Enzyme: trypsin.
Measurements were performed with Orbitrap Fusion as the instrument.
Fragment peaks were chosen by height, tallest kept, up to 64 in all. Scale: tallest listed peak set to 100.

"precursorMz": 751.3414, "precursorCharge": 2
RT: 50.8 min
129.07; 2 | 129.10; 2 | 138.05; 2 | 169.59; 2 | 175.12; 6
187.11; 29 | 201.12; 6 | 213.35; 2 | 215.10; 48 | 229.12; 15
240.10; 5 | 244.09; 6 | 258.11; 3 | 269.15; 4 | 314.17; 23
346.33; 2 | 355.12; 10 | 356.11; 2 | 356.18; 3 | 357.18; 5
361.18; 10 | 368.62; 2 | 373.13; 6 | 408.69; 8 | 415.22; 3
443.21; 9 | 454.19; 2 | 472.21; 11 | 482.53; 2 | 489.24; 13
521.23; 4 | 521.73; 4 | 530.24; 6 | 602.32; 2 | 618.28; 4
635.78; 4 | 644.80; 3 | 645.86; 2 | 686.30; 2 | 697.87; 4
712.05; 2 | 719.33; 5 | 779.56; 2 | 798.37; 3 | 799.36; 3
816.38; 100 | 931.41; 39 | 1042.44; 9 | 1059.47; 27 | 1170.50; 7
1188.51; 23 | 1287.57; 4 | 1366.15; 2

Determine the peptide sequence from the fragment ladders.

Given a precursor m/z of 751.3414 and a charge of 2+, the neutral mass equals 1500.668 Da.

Reading the y ions from the C-terminus, with water plus a proton (19.018) as the start:
y1 175.12: +156.10 = R
y 361.18: +186.06 = perhaps W, or A + D, or E + G (order unknown)
y 489.24: +128.06 = Q
y 618.28: +129.04 = E
y 719.33: +101.05 = T
y 816.38: +97.05 = P
y 931.41: +115.03 = D
y 1059.47: +128.06 = Q
y 1188.51: +129.04 = E
y 1287.57: +99.06 = V
From the last y ion up to MH+: 214.11 = perhaps D + V (order unknown)

Reading from the N-terminal end, the b series starts at a proton (1.007):
b2 215.10: +214.09 = perhaps D + V (order unknown)
b3 314.17: +99.07 = V
b4 443.21: +129.04 = E
b6 686.30: +243.09 = perhaps D + Q, or E + N, or G + W (order unknown)

Putting the steps together: (214.09 Da)VEQDPTEQ(186.06 Da)R. This is not a full sequence.

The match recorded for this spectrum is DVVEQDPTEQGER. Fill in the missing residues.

- DV: calculated 214.095, observed 214.09
- GE: calculated 186.064, observed 186.06
The whole peptide comes to 1500.669 Da, against 1500.668 measured.

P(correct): 99%
Explained peaks: 175.12 y1 | 187.11 a2 | 201.12 int. VE-CO | 215.10 b2 | 229.12 int. VE | 240.10 int. EQ-H2O | 244.09 int. QD | 258.11 int. EQ | 314.17 b3 | 355.12 int. EQD-H2O | 357.18 int. VEQ | 361.18 y3 | 373.13 int. EQD | 408.69 y7^2 | 415.22 a4 | 443.21 b4 | 489.24 y4 | 521.23 y9-H2O^2 | 521.73 y9-H2O^2 M+1 | 530.24 y9^2 | 618.28 y5 | 635.78 y11-NH3^2 | 686.30 b6 | 719.33 y6 | 798.37 y7-H2O | 799.36 y7-NH3 | 816.38 y7 | 931.41 y8 | 1042.44 y9-NH3 | 1059.47 y9 | 1170.50 y10-H2O | 1188.51 y10 | 1287.57 y11